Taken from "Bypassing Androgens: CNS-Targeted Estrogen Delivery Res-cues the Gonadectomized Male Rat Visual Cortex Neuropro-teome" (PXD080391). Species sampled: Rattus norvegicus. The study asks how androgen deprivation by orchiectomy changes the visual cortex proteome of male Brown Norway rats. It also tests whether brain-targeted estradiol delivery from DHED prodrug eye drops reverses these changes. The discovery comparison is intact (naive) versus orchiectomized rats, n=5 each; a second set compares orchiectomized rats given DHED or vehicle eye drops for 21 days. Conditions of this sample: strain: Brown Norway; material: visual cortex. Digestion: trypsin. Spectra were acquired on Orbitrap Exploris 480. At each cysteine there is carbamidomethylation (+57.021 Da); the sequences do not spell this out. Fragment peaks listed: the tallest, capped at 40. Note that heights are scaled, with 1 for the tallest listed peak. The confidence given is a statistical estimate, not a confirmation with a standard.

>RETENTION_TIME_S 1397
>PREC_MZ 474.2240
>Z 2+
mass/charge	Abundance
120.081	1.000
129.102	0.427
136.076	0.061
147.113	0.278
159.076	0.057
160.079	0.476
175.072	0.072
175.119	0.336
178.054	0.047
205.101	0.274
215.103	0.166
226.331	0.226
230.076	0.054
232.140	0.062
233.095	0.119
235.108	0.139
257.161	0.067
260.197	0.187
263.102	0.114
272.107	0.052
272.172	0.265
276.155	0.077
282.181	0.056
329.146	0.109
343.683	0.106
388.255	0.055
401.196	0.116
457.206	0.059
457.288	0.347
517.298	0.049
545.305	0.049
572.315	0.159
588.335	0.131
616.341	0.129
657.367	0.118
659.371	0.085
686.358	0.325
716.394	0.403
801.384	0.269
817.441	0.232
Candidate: DSEAELQR (90%)
Modifications: none
Molecular formula: C37H62N12O17
Theoretical neutral mass: 946.4356 Da
Precursor mass error: -2.3 ppm
Share of listed intensity explained: 8%
Bonds covered: 3 of 7
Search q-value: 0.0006
Order not shown by the fragments: D1-E3, E5-Q7
What each peak is: 175.119 is y1, 616.341 is y5, 175.072 is a2, 545.305 is y4